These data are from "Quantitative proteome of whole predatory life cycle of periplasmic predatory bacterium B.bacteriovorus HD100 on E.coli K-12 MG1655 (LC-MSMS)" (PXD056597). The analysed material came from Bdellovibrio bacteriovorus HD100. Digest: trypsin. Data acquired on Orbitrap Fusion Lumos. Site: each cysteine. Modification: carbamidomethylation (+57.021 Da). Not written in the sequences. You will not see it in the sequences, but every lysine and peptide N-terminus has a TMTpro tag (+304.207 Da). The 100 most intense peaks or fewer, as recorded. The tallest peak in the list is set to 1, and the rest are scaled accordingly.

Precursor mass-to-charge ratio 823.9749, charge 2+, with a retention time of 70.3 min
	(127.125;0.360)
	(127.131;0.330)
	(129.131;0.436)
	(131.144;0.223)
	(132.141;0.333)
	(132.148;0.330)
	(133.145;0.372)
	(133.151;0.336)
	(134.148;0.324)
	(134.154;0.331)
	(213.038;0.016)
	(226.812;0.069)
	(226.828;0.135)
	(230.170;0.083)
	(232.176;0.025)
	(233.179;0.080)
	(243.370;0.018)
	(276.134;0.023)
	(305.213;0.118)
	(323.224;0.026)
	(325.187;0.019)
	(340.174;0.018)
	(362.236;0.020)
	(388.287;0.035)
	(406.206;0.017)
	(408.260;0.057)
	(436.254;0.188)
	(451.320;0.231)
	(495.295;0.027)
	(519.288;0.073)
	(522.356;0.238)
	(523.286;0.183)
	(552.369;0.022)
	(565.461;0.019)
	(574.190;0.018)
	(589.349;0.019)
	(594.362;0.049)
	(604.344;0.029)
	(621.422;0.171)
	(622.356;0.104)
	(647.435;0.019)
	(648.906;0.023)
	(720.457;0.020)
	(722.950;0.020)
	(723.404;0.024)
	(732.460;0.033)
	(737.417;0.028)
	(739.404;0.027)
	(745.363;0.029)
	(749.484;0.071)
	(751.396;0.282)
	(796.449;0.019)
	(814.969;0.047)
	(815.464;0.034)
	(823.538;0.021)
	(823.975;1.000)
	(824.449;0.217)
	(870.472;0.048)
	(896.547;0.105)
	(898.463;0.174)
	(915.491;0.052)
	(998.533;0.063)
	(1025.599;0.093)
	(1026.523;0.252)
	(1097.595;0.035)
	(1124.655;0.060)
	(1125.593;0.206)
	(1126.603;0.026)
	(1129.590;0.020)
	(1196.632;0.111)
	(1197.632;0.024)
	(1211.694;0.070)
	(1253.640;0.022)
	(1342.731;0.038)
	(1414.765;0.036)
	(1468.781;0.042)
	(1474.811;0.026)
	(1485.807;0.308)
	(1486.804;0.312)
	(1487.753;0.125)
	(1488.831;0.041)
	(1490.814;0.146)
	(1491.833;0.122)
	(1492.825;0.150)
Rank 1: MSVEFQVAK
Reliability: 0.99
Elemental formula: C62[13C]14H125N13[15N]4O20S
Theoretical neutral mass: 1645.9359 Da
Bond coverage: 8 of 8
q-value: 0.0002
Organism: Bdellovibrio bacteriovorus
Neutral mass: 1645.935 Da
Order not fixed by the main ion series: none
Annotation: 451.32 y1; 522.36 y2; 621.42 y3; 749.48 y4; 896.55 y5; 1025.60 y6; 1124.66 y7; 1211.69 y8; 436.25 b1; 523.29 b2; 622.36 b3; 751.40 b4; 898.46 b5; 1026.52 b6; 1125.59 b7; 1196.63 b8; 732.46 y4-NH3; 604.34 b3-H2O; 408.26 a1; 495.30 a2; 594.36 a3; 723.40 a4; 870.47 a5; 998.53 a6; 1097.60 a7; 814.97 prec-H2O++; 823.98 prec++; 276.13 internal FQ; 305.21 whole tag; 127.13 tag reporter; 127.13 tag reporter; 129.13 tag reporter; 131.14 tag reporter; 132.14 tag reporter; 132.15 tag reporter; 133.15 tag reporter; 133.15 tag reporter; 134.15 tag reporter; 134.15 tag reporter; 815.46 prec-H2O++ isotope; 1126.60 b7 isotope; 1197.63 b8 isotope